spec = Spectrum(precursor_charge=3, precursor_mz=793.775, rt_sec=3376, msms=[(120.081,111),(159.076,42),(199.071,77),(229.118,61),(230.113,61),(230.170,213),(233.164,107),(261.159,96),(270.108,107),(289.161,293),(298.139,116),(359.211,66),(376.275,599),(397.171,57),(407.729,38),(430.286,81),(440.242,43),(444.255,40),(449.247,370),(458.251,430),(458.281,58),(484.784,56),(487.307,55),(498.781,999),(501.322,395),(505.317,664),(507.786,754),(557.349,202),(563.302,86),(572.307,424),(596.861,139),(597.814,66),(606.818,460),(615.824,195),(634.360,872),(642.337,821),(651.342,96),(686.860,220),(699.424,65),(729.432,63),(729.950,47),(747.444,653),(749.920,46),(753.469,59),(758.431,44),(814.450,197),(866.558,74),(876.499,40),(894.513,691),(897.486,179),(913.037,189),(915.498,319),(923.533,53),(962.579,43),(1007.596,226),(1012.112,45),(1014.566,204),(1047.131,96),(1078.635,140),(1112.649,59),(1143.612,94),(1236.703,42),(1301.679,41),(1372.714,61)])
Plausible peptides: {"[TMT6plex]-SIAPTDTVESAALFLEEK[TMT6plex]": "99%"}
PTMs: a TMT 6/10/11-plex tag on the N-terminus and a TMT 6/10/11-plex tag on K18; Explained intensity: 48%; Measured neutral mass: 2378.303 Da; Residues whose order the peaks leave open: S1-I2, P4-T5, S10-A11
Peaks accounted for:
ion	m/z
y3	634.360
y5	894.513
y2	505.317
y4	747.444
y1	376.275
b3	501.322
b7	915.498
y6	1007.596
tag ion	230.170
b8	1014.566
b6	814.450
b7-H2O	897.486
y7	1078.635
imm. F	120.081
int LF-CO	233.164
int LF	261.159
b9	1143.612
b2	430.286
b5	699.424
y4-H2O	729.432
b12	1372.714
int VE	229.118
int SAA	230.113
y2-H2O	487.307
y9	1236.703
int SA	159.076
b11	1301.679
y5-H2O	876.499

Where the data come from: Sample from Oceanidesulfovibrio marinus. Experimental condition: run type: fraction series; strain: CS1; material: cells. Protein cleavage by trypsin. The peptide ions were fragmented by HCD; the mass spectrometer was Q Exactive Plus.